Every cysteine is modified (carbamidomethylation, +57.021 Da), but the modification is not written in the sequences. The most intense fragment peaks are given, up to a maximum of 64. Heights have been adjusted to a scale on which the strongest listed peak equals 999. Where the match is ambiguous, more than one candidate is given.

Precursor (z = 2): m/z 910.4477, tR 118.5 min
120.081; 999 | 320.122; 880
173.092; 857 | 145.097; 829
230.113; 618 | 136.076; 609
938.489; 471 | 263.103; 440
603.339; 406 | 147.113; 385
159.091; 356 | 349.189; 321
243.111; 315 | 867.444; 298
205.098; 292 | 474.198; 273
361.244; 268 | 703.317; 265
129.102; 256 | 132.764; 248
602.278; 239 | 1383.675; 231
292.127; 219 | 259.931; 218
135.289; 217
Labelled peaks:
120.081  Imm-F
129.102  y1-H2O+
136.076  Imm-Y
145.097  a2+
147.113  y1+
173.092  b2+
205.098  int GF
230.113  b3+
263.103  int FD
292.127  int YQ
320.122  int GFD
361.244  y3+
474.198  b5-H2O+
603.339  y5+
867.444  y7+
938.489  y8+
Interpretation: TAGFDVYQATYNQLTK
Probability: 90%
Modified residues: none
Elemental formula: C82H122N20O27
Theoretical neutral mass: 1818.8788 Da
Precursor mass error: +1.1 ppm
Explained intensity: 77%
Bonds covered: 7 of 15
Taxon: Proteus mirabilis

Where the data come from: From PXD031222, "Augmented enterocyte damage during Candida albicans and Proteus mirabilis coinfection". Species listed for the study: Candida albicans and Proteus mirabilis HI4320. Recorded for this sample: strain: HI4320; medium: KBM cell culture medium; treatment: none (unconditioned medium); time: 5 h. The peptides result from digestion with trypsin. What were the spectra measured on? Q Exactive HF.